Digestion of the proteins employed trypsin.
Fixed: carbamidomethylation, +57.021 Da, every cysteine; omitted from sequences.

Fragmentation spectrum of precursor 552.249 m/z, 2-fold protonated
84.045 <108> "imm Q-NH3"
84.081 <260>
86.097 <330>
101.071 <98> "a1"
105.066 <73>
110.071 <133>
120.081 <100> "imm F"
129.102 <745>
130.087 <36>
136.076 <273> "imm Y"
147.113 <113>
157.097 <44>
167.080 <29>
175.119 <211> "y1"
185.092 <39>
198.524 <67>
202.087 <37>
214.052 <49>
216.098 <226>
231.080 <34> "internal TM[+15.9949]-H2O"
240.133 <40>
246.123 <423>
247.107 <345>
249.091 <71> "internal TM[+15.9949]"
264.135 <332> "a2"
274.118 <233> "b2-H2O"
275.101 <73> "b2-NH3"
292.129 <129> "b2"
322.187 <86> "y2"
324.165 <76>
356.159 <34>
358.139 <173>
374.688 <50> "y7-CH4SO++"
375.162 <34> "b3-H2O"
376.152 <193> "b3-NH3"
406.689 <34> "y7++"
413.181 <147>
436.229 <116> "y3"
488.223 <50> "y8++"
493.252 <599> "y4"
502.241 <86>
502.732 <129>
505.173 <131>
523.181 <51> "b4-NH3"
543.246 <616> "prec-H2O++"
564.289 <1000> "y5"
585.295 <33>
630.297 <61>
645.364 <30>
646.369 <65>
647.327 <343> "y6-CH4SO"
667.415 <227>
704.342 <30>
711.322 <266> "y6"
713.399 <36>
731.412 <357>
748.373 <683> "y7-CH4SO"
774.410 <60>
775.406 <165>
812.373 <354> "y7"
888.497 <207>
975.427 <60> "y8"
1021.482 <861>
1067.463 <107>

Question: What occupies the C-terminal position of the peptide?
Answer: The residue is arginine (R).

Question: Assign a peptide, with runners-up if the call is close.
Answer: QYTM[+15.9949]AGNFR
Confidence: 99%
Other contenders: n/a

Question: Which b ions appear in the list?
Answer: b2.

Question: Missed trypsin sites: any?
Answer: Count: 0.